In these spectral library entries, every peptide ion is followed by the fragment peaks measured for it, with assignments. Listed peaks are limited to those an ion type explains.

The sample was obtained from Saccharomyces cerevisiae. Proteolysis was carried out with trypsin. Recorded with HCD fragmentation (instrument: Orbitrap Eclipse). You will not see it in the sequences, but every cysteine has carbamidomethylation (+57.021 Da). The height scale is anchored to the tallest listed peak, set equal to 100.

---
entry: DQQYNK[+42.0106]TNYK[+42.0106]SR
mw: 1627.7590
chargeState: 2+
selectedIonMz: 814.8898
mass: [136.076, 175.120, 216.099, 226.083, 227.067, 244.093, 262.152, 264.135, 285.157, 292.130, 354.142, 355.126, 372.152, 406.174, 432.258, 448.221, 507.221, 535.217, 549.268, 595.321, 632.233, 649.259, 684.341, 692.339, 709.365, 748.370, 792.402, 793.390, 802.340, 810.412, 819.365, 903.392, 962.508, 963.499, 980.517, 1076.551, 1077.537, 1094.561, 1239.617, 1240.602, 1257.625, 1368.660, 1385.686]
ab: [4, 11, 3, 8, 11, 49, 26, 6, 5, 5, 3, 13, 42, 4, 25, 6, 2, 11, 3, 22, 3, 3, 19, 5, 44, 3, 3, 4, 3, 87, 9, 2, 4, 4, 50, 3, 14, 100, 3, 11, 82, 12, 27]
ann: ["imm(Y)", "y1", "a2", "b2-H2O", "b2-NH3", "b2", "y2", "int QY-CO", "int NK[+42.0106]", "int QY", "b3-H2O", "b3-NH3", "b3", "int QYN", "y3", "int YNK[+42.0106]", "a4", "b4", "int YNK[+42.0106]T", "y4", "b5-NH3", "b5", "y10-H2O++", "y5-NH3", "y5", "y11-H2O++", "y6-H2O", "y6-NH3", "b6-NH3", "y6", "b6", "b7-NH3", "y7-H2O", "y7-NH3", "y7", "y8-H2O", "y8-NH3", "y8", "y9-H2O", "y9-NH3", "y9", "y10-NH3", "y10"]
Certainty: 0.90